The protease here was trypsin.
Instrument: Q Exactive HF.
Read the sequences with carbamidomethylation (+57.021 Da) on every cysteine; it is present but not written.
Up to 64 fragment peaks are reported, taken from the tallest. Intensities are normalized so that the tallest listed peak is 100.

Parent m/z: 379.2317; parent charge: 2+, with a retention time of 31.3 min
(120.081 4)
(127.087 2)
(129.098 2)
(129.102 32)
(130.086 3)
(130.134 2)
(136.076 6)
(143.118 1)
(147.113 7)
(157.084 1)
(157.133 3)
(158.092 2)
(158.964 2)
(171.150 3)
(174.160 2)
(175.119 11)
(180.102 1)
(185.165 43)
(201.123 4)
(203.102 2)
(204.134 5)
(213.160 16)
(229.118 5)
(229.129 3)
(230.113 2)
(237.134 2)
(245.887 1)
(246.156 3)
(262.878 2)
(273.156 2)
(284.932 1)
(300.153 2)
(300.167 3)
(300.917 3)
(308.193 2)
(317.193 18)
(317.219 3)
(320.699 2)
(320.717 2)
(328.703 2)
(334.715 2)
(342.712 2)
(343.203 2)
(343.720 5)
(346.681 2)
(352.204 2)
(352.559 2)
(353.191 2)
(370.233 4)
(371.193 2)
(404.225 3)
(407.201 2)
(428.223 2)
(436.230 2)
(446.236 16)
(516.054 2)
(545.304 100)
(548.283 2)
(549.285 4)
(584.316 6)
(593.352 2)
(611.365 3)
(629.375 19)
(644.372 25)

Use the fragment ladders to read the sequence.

From precursor m/z 379.2317 and charge 2+, the neutral mass comes to 756.449 Da.

With water plus a proton (19.018) as the starting point, the y ladder from the C-terminus reads:
y1 175.119: +156.101 = R
y2 246.156: +71.037 = A
y3 317.193: +71.037 = A
y4 446.236: +129.043 = E
y5 545.304: +99.068 = V
y6 644.372: +99.068 = V
The last y ion falls 113.08 short of MH+, which corresponds to L/I

The match is the peptide IVVEAAR. Its calculated mass is 756.449 Da. Telling L from I takes more than these masses.

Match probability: 99%
Peaks accounted for:
m/z 545.304: y5
m/z 185.165: a2
m/z 644.372: y6
m/z 317.193: y3
m/z 446.236: y4
m/z 213.160: b2
m/z 175.119: y1
m/z 229.118: internal-VE
m/z 201.123: internal-VE-CO
m/z 300.167: y3-NH3
m/z 229.129: y2-NH3
m/z 246.156: y2
m/z 158.092: y1-NH3
m/z 273.156: y5 2+
m/z 428.223: y4-H2O
m/z 300.153: internal-VEA
m/z 371.193: internal-VEAA